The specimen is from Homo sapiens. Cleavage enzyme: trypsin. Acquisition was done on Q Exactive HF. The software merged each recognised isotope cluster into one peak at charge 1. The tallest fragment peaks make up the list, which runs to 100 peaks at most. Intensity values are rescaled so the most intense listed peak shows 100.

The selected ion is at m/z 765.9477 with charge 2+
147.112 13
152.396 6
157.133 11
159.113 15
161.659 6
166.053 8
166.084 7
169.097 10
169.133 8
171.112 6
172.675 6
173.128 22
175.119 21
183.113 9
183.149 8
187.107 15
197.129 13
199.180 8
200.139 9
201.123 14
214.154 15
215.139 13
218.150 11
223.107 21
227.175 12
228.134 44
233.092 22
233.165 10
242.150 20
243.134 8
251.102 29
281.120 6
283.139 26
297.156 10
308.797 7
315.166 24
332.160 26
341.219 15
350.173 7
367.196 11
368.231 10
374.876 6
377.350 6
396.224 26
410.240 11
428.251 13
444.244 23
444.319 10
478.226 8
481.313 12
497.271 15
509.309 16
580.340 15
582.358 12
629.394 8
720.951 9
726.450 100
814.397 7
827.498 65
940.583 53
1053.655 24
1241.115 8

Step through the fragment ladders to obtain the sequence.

The precursor ion (m/z 765.9477, charge 2+) has a neutral mass of 1529.881 Da.

Starting from water plus a proton (19.018), the y series reads from the C-terminus:
y1 147.112: +128.094 = K
y2 218.150: +71.038 = A
y4 444.319: +226.169 = a mass that would fit L/I + L/I
y6 629.394: +185.075 = a gap that could be A + N, or G + Q
y7 726.450: +97.056 = P
y8 827.498: +101.048 = T
y9 940.583: +113.085 = L/I
y10 1053.655: +113.072 = L/I
Remaining mass between the last y ion and MH+: 477.23 = a gap, left open

Stepping through the b ions from the N-terminus, beginning from a proton (1.007):
b2 251.102: +250.095 = a gap that could be C + F, or S + Y
b3 350.173: +99.071 = V
b4 478.226: +128.053 = Q

That gives [gap 250.095]VQLLTP[gap 185.075][gap 226.169]AK; these steps do not settle the rest. Each L may be isoleucine.

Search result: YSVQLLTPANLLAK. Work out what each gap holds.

The gap of 250.095 is YS, calculated 250.095.
The gap of 185.075 is AN, calculated 185.080.
The gap of 226.169 is LL, calculated 226.168.
Its calculated mass is 1529.882 Da, and the precursor gives 1529.881.

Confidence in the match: 99%
Fragment annotation: {"147.11": "y(1)+", "159.11": "int(SV-CO)", "169.10": "int(PA)", "187.11": "int(SV)", "197.13": "int(LT-H2O)", "199.18": "int(LL-CO)", "200.14": "y(2)-H2O+", "201.12": "y(2)-NH3+", "214.15": "int(QL-CO)", "215.14": "int(LT)", "218.15": "y(2)+", "223.11": "a(2)+", "227.18": "int(LL)", "228.13": "int(VQ)", "233.09": "b(2)-H2O+", "242.15": "int(QL)", "251.10": "b(2)+", "283.14": "int(PAN)", "297.16": "int(SVQ-H2O)", "315.17": "int(SVQ)", "332.16": "b(3)-H2O+", "341.22": "int(VQL)", "350.17": "b(3)+", "396.22": "int(PANL)", "428.25": "int(SVQL)", "444.32": "y(4)+", "478.23": "b(4)+", "509.31": "int(PANLL)", "580.34": "int(PANLLA)", "582.36": "y(11)-H2O++", "629.39": "y(6)+", "726.45": "y(7)+", "827.50": "y(8)+", "940.58": "y(9)+", "1053.66": "y(10)+"}